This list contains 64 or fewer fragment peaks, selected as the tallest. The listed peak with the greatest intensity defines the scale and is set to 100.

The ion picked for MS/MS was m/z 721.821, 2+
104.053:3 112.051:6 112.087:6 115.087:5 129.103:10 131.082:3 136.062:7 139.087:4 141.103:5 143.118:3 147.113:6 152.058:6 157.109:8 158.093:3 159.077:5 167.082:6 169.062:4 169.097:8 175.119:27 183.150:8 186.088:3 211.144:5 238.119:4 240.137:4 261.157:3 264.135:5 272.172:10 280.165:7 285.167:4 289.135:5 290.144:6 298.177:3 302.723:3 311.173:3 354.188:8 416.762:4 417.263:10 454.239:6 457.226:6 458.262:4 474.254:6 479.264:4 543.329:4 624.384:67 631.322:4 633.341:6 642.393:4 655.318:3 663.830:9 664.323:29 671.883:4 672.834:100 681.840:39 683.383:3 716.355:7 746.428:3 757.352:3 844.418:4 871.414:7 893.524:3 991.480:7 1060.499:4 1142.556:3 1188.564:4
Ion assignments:
m/z 104.05: imm. M
m/z 112.09: imm. R-NH3
m/z 157.11: y(1)-H2O+
m/z 158.09: y(1)-NH3+
m/z 175.12: y(1)+
m/z 186.09: internal GGA
m/z 240.14: internal APA
m/z 285.17: b(2)+
m/z 289.14: y(2)-NH3+
m/z 354.19: b(3)-H3PO4+
m/z 457.23: y(4)-NH3+
m/z 474.25: y(4)+
m/z 672.83: parent-H3PO4++
m/z 716.36: y(8)+
m/z 844.42: y(9)+
m/z 871.41: b(9)-H3PO4+
m/z 991.48: y(10)+
m/z 1060.50: y(11)-H3PO4+
m/z 1188.56: y(12)-H3PO4+
Ranking: {"RQS(ph)FQGGGAPAMR": "99%"}
Mods: phosphorylation on S3
Elemental formula: C56H92N21O20PS
Share of listed intensity explained: 38%
Backbone bonds with an ion: 6 of 12
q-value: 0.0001
From protein: Zn(2)-C6 fungal-type domain-containing protein (NCU04663, Q7S3B2)
Residues: 698-710
Order not shown by the fragments: R1-Q2, G6-A9, P10-M12

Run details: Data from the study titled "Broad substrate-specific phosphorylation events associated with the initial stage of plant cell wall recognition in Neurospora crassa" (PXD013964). The sample was prepared from Neurospora crassa. Conditions of this sample: strain: FGSC 2489; genotype: wild type; medium: Vogel's salts, pre-grown on 2% sucrose; treatment: D-xylose; dose: 2 mM; time: 2 minute; extract: IMAC phosphopeptide enrichment. Protein digestion was performed with trypsin. Instrument for these spectra: Q Exactive.